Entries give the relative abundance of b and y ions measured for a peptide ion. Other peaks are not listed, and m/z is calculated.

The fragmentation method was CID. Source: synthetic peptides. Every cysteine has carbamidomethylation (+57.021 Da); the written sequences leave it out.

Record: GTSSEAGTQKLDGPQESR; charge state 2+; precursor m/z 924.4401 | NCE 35
```
262.151 (1) [y2+]
391.194 (2) [y3+]
515.270 (2) [y9++]
616.305 (4) [y5+]
658.334 (3) [y12++]
673.326 (100) [y6+]
693.852 (11) [y13++]
758.374 (2) [y14++]
788.353 (21) [y7+]
801.890 (6) [y15++]
819.348 (2) [b9+]
845.406 (5) [y16++]
901.437 (20) [y8+]
947.443 (2) [b10+]
1029.532 (13) [y9+]
1060.527 (10) [b11+]
1157.591 (13) [y10+]
1175.554 (63) [b12+]
1232.575 (2) [b13+]
1258.639 (4) [y11+]
1315.660 (12) [y12+]
1386.697 (5) [y13+]
1586.729 (4) [b16+]
```

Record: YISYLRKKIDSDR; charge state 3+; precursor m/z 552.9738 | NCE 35
```
175.119 (2) [y1+]
277.155 (2) [b2+]
367.196 (2) [y6++]
377.178 (4) [y3+]
492.205 (2) [y4+]
509.294 (2) [y8++]
527.250 (3) [b4+]
565.836 (3) [y9++]
583.358 (2) [b9++]
605.289 (4) [y5+]
640.872 (2) [b10++]
647.367 (6) [y10++]
690.883 (100) [y11++]
733.384 (2) [y6+]
741.901 (9) [b12++]
747.425 (6) [y12++]
924.530 (1) [b7+]
```

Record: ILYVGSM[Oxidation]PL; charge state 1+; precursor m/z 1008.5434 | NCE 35
```
376.190 (5) [y3+]
463.222 (1) [y4+]
489.307 (1) [b4+]
520.244 (6) [y5+]
546.329 (2) [b5+]
619.312 (28) [y6+]
633.361 (2) [b6+]
780.396 (100) [b7+]
782.375 (16) [y7+]
877.449 (3) [b8+]
```

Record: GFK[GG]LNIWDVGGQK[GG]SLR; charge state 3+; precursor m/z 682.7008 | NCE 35
```
288.203 (4) [y2+]
309.190 (1) [y4++]
373.219 (6) [y5++]
375.235 (15) [y3+]
394.227 (1) [b6++]
401.730 (11) [y6++]
430.241 (22) [y7++]
447.235 (37) [b3+]
479.775 (31) [y8++]
487.266 (2) [b7++]
537.289 (13) [y9++]
544.780 (4) [b8++]
560.319 (20) [b4+]
594.314 (5) [b9++]
617.373 (20) [y4+]
622.825 (4) [b10++]
630.328 (33) [y10++]
651.336 (3) [b11++]
674.362 (4) [b5+]
686.870 (5) [y11++]
743.892 (38) [y12++]
745.432 (8) [y5+]
787.446 (22) [b6+]
800.434 (100) [y13++]
802.453 (22) [y6+]
836.434 (5) [b13++]
859.474 (64) [y7+]
879.950 (5) [b14++]
921.503 (42) [y14++]
936.492 (9) [b15++]
958.543 (15) [y8+]
973.525 (6) [b7+]
1073.570 (15) [y9+]
1088.552 (13) [b8+]
1187.621 (5) [b9+]
1244.642 (2) [b10+]
1259.649 (4) [y10+]
```

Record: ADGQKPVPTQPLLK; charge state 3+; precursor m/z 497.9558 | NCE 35
```
187.071 (15) [b2+]
348.687 (19) [b7++]
372.151 (4) [b4+]
397.214 (7) [b8++]
398.750 (100) [y7++]
470.334 (15) [y4+]
560.858 (7) [y10++]
598.392 (7) [y5+]
653.398 (70) [y12++]
696.367 (56) [b7+]
699.440 (7) [y6+]
710.912 (11) [y13++]
796.493 (26) [y7+]
```

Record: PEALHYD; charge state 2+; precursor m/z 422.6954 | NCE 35
```
134.045 (3) [y1+]
227.103 (32) [b2+]
274.645 (22) [b5++]
297.108 (59) [y2+]
298.140 (17) [b3+]
309.648 (1) [y5++]
356.177 (50) [b6++]
374.169 (2) [y6++]
411.224 (16) [b4+]
434.167 (11) [y3+]
547.251 (9) [y4+]
548.283 (100) [b5+]
618.288 (77) [y5+]
711.346 (2) [b6+]
747.331 (24) [y6+]
```

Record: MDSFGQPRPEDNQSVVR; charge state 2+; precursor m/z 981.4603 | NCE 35
```
648.836 (4) [y11++]
702.389 (32) [y6+]
741.376 (1) [y13++]
814.911 (2) [y14++]
817.416 (6) [y7+]
858.427 (100) [y15++]
919.409 (3) [b8+]
1043.512 (7) [y9+]
1145.504 (4) [b10+]
1260.531 (25) [b11+]
1787.802 (2) [b16+]
```